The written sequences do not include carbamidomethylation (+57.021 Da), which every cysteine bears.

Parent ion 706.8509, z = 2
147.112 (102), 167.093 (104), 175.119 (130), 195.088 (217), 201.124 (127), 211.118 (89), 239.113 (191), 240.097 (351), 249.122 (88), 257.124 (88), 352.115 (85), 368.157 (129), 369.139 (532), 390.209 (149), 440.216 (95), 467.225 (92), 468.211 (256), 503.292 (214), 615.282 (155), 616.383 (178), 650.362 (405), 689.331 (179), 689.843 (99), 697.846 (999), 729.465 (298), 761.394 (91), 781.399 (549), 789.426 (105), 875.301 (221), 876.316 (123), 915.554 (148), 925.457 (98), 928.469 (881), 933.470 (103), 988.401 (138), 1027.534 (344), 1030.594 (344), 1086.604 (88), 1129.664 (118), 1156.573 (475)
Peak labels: 175.119 y1; 239.113 b2-H2O; 240.097 b2-NH3; 257.124 b2; 368.157 b3-H2O; 369.139 b3-NH3; 390.209 y3; 467.225 b4-H2O; 468.211 b4-NH3; 503.292 y4; 615.282 b5-NH3; 650.362 y5; 697.846 p-H2O^2; 781.399 y6; 928.469 y7; 1027.534 y8; 1156.573 y9
Call: QQEVFMFLTNR [99%]
Modified residues: none; Calculated monoisotopic mass: 1411.6918 Da; Intensity explained: 65%; Bond coverage: 8 of 10; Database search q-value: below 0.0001

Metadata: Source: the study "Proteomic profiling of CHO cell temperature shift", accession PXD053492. Species: Cricetulus griseus. Experimental condition: strain: CHO-K1 (monoclonal antibody producing); material: cells; medium: SFM-II; treatment: temperature shift to 31 °C. The protease used was trypsin. The measurements used Orbitrap Eclipse as the mass spectrometer and HCD for fragmentation.